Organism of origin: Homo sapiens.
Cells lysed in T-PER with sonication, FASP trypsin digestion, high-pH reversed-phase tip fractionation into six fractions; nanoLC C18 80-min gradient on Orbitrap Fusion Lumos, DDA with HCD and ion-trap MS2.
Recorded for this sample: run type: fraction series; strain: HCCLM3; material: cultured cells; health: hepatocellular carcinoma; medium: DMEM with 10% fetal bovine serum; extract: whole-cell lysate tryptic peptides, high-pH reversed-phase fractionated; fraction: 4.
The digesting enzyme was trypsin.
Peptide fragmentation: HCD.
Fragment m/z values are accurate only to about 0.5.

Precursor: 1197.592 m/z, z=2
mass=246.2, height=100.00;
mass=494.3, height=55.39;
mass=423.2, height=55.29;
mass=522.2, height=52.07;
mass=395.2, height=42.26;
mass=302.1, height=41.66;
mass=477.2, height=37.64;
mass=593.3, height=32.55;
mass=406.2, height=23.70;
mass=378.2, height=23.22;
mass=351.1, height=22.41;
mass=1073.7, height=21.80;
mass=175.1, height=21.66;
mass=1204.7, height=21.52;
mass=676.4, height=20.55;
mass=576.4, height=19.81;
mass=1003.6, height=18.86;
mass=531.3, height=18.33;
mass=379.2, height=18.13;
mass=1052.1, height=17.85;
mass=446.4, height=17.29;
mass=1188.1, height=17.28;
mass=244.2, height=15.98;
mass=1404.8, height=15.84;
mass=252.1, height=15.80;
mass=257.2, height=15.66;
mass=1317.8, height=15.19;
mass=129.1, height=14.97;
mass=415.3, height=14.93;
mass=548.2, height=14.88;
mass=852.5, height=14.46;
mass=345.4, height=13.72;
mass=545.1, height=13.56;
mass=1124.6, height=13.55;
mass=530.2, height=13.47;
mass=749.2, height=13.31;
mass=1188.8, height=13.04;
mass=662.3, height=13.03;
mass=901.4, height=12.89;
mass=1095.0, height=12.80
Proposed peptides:
  NGNHVANSPVSIMVVQSEIGDAR - fairly confident, 90%
Chemical formula: C99H164N32O35S; Calculated mass: 2393.1758 Da; Cleavages seen: 10 of 22; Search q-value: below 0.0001; Taxon: Homo sapiens
Labelled peaks: 175.1 = y1 +R; 246.2 = y2 +A; 531.3 = y5 +IGD; 1073.7 = y10; 1204.7 = y11 +M; 1317.8 = y12 +I; 1404.8 = y13 +S; 901.4 = y17^2; 423.2 = b4; 522.2 = b5 +V; 593.3 = b6 +A; 406.2 = b4-NH3; 395.2 = a4; 494.3 = a5; 1188.8 = precursor-H2O^2